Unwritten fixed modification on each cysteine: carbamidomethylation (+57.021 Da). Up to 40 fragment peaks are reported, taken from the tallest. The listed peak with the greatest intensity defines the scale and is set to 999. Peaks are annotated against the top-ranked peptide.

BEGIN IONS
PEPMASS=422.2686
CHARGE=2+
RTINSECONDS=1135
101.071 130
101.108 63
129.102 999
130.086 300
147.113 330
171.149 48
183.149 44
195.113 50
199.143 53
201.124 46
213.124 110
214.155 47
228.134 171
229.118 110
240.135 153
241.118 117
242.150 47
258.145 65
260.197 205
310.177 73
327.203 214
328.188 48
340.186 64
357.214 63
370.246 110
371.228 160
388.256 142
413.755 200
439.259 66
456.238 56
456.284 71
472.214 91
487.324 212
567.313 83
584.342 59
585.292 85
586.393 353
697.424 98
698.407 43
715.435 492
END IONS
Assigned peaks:
| m/z | ion |
|---|---|
| 147.11 | y1 +K |
| 260.20 | y2 +L |
| 388.26 | y3 +Q |
| 487.32 | y4 +V |
| 586.39 | y5 +V |
| 715.44 | y6 +E |
| 258.15 | b2 +KE |
| 357.21 | b3 +V |
| 456.28 | b4 +V |
| 584.34 | b5 +Q |
| 697.42 | b6 +L |
| 129.10 | y1-H2O |
| 130.09 | y1-NH3 |
| 370.25 | y3-H2O |
| 371.23 | y3-NH3 |
| 698.41 | y6-NH3 |
| 240.14 | b2-H2O |
| 241.12 | b2-NH3 |
| 340.19 | b3-NH3 |
| 439.26 | b4-NH3 |
| 567.31 | b5-NH3 |
| 101.11 | a1 |
| 413.76 | prec-NH3++ |
| 171.15 | internal-VV-CO |
| 199.14 | internal-VV |
| 201.12 | internal-EV-CO |
| 214.16 | internal-QL-CO |
| 228.13 | internal-VQ |
| 229.12 | internal-EV |
| 242.15 | internal-QL |
| 310.18 | internal-EVV-H2O |
| 327.20 | internal-VVQ |
| 328.19 | internal-EVV |
| 101.07 | immonium Q |
Putative IDs: {"KEVVQLK": 0.99}
Mods: none | Elemental formula: C38H70N10O11 | Theoretical neutral mass: 842.5226 Da | Precursor mass error: +0.1 ppm | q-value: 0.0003 | Protein's organism: Bacillus amyloliquefaciens | Precursor neutral mass: 842.523 Da | Residues the ladder does not order: none

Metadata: The sample comes from Bacillus amyloliquefaciens. Proteins were proteolysed with trypsin. Spectrometer: Q Exactive.